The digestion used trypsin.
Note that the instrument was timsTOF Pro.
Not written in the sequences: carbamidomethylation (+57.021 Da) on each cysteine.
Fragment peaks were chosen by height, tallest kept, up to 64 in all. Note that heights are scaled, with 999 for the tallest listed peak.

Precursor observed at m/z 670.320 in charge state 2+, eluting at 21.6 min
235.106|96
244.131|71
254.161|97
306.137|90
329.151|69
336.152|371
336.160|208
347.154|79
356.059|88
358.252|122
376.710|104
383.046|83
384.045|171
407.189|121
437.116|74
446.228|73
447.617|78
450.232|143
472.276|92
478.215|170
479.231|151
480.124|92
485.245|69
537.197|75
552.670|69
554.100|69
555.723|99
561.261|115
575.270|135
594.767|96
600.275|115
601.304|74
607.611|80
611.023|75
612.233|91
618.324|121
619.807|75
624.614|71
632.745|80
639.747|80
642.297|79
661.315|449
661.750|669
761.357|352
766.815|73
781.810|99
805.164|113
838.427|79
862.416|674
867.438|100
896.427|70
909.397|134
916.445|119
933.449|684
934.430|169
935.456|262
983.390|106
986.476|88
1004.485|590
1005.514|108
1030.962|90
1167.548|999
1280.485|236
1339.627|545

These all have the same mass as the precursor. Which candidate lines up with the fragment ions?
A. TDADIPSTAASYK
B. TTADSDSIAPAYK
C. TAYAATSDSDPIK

It is C, TAYAATSDSDPIK. Matched ions (b and y): 1 for A, 1 for B and 10 for C.

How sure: confident, 99%
Fragment assignments: 235.106 [int AY], 336.152 [b3], 407.189 [b4], 472.276 [y4], 561.261 [b6-H2O], 575.270 [y11-H2O^2], 619.807 [y12^2], 661.315 [p-H2O^2], 761.357 [y7], 862.416 [y8], 933.449 [y9], 983.390 [b10], 986.476 [y10-H2O], 1004.485 [y10], 1167.548 [y11], 1339.627 [p]